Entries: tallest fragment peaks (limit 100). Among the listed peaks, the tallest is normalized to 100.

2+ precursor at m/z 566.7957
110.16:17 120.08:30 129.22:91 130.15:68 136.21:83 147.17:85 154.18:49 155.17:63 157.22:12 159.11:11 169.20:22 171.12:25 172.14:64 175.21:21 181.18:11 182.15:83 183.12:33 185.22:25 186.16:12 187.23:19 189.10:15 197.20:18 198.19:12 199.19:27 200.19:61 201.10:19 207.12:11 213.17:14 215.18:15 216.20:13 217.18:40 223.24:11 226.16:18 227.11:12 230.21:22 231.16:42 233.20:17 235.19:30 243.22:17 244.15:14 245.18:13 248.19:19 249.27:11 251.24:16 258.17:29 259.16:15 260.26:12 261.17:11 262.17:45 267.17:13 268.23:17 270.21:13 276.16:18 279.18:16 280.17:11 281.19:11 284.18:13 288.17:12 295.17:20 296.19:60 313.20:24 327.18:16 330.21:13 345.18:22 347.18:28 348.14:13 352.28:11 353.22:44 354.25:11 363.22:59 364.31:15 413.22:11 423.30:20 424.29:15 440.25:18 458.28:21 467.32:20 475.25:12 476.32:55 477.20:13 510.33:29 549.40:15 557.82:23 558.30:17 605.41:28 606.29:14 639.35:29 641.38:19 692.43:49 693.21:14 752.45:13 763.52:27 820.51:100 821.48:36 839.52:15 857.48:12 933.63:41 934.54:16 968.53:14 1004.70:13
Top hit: QALGASELTDK (very strong, 99%)
Modified residues: none
Theoretical neutral mass: 1131.5772 Da
Explained intensity: 48%
Order not shown by the fragments: none
Fragment annotation: 129.22 -> y1-H2O | 147.17 -> y1 | 172.14 -> a2 | 182.15 -> b2-H2O | 200.19 -> b2 | 262.17 -> y2 | 295.17 -> b3-H2O | 296.19 -> b3-NH3 | 313.20 -> b3 | 352.28 -> b4-H2O | 353.22 -> b4-NH3 | 354.25 -> b4-NH3 iso1 | 363.22 -> y3 | 364.31 -> y3 iso1 | 423.30 -> b5-H2O | 458.28 -> y4-H2O or y9-H2O^2 | 467.32 -> y9^2 | 476.32 -> y4 | 477.20 -> y4 iso1 | 510.33 -> b6-H2O | 557.82 -> precursor-H2O^2 | 605.41 -> y5 | 606.29 -> y5 iso1 | 639.35 -> b7-H2O | 692.43 -> y6 | 752.45 -> b8-H2O | 763.52 -> y7 | 820.51 -> y8 | 821.48 -> y8 iso1 | 933.63 -> y9 | 934.54 -> y9 iso1 | 968.53 -> b10-H2O | 1004.70 -> y10

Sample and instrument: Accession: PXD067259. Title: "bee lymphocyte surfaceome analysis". Material from Apis mellifera was analysed. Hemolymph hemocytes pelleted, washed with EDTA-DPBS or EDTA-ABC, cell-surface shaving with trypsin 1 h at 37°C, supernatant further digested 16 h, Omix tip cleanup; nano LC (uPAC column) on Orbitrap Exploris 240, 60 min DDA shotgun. The sample: material: hemocytes; extract: cell-surface tryptic shaving peptides. The proteins had been digested by trypsin. These are HCD spectra acquired on Orbitrap Exploris 240. Fragment masses are of low resolution, good to about 0.5 m/z.